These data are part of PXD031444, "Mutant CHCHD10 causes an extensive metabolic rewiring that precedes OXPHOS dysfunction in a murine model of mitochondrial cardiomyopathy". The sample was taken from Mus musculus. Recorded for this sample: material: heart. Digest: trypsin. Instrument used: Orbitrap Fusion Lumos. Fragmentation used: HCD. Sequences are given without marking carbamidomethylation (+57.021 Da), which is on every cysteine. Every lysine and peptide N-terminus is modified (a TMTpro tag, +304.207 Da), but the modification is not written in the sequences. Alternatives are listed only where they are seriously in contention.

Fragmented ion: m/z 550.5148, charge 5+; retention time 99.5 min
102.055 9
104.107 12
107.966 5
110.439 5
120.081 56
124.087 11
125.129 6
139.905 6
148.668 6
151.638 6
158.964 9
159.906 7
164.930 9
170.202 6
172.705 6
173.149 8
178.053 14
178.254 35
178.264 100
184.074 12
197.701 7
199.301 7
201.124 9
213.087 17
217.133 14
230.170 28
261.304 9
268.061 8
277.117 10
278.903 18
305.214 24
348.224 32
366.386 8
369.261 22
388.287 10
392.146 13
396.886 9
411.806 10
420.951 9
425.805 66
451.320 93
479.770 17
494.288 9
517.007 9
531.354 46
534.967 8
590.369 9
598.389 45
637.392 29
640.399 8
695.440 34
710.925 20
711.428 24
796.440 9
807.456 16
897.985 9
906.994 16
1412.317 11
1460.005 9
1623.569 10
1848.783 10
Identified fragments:
102.055 → E immonium
120.081 → F immonium
213.087 → int(PD)
277.117 → int(FE)
305.214 → tag ion
348.224 → y3(2+)
369.261 → b1(2+)
392.146 → int(FED)
425.805 → b2(2+)
451.320 → y1
531.354 → b4(2+)
598.389 → y2
637.392 → b6(2+)
695.440 → y3
710.925 → b7(2+)
711.428 → b7(2+) isotope
807.456 → y4-17
897.985 → b10-17(2+)
Top hit: KIPNPDFFEDLEPFK [0.99]
Mods: only the fixed ones; Precursor error: +0.7 ppm; Bonds covered: 8 of 14; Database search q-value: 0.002; Protein: Calnexin (Canx, P35564); Location: 402-416; Precursor neutral mass: 2747.538 Da; Order not fixed by the main ion series: P3-N4, P5-D6, F8-E12